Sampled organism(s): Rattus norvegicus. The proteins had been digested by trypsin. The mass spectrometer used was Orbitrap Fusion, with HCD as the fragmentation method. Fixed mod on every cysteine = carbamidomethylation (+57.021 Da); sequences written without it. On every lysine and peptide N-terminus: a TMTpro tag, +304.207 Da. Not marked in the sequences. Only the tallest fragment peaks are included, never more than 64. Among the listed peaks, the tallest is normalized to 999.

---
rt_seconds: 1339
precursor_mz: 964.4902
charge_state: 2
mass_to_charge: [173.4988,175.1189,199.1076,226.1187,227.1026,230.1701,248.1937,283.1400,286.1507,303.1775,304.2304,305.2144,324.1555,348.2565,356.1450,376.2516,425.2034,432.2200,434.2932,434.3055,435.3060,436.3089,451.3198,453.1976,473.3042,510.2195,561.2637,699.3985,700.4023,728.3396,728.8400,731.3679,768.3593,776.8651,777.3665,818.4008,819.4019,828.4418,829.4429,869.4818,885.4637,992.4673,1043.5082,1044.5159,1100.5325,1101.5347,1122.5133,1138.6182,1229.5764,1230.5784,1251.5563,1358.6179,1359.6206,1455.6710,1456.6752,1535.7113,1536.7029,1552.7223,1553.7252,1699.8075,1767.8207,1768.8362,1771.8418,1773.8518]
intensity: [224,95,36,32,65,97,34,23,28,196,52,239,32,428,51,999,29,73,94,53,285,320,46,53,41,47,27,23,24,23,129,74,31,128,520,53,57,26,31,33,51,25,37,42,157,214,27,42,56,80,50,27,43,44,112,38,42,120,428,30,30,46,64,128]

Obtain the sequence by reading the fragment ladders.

Precursor m/z = 964.4902, charge = 2+, neutral mass = 1926.966 Da.

Series: y; read from: C-terminus; start: water plus a proton (19.018):
y1 175.1189: +156.1011 = R
y2 303.1775: +128.0586 = Q
y3 432.2200: +129.0425 = E
y4 561.2637: +129.0437 = E
y6 731.3679: +170.1042 = a gap that fits A + V, or G + L/I (order open)
y7 818.4008: +87.0329 = S
y9 1043.5082: +225.1074 = a gap that fits P + Q (order open)
y10 1100.5325: +57.0243 = G
y11 1229.5764: +129.0439 = E
y12 1358.6179: +129.0415 = E
y13 1455.6710: +97.0531 = P
y14 1552.7223: +97.0513 = P
From the final y ion to the full peptide (MH+): 375.25 = A with the terminal +304.21

b ions, from the N-terminus, starting at a proton (1.007):
b1 376.2516: +375.2443 = A with the terminal +304.21
b2 473.3042: +97.0526 = P
b4 699.3985: +226.0943 = a gap that fits E + P (order open)
b5 828.4418: +129.0433 = E
b6 885.4637: +57.0219 = G

Sequence with mass gaps: APPEEG[225.1074 Da]S[170.1042 Da]EEQR.

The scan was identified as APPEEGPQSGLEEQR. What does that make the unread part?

225.1074: PQ, 225.111 by calculation
170.1042: GL, 170.106 by calculation
Peptide mass: 1926.961 Da (calculated).

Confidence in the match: 99%
Marked peaks: 175.12 = y1, 199.11 = internal PE-CO, 226.12 = internal PQ, 227.10 = internal PE, 283.14 = internal GPQ, 286.15 = y2-NH3, 303.18 = y2, 305.21 = intact tag, 324.16 = internal PPE, 348.26 = a1, 356.15 = internal PEE, 376.25 = b1, 432.22 = y3, 453.20 = internal PPEE, 473.30 = b2, 510.22 = internal PPEEG, 561.26 = y4, 699.40 = b4, 728.34 = y13^2, 731.37 = y6, 768.36 = y14-NH3^2, 776.87 = y14^2, 818.40 = y7, 828.44 = b5, 885.46 = b6, 1043.51 = y9, 1044.52 = y9 isotope, 1100.53 = y10, 1101.53 = y10 isotope, 1229.58 = y11, 1230.58 = y11 isotope, 1358.62 = y12, 1359.62 = y12 isotope, 1455.67 = y13, 1552.72 = y14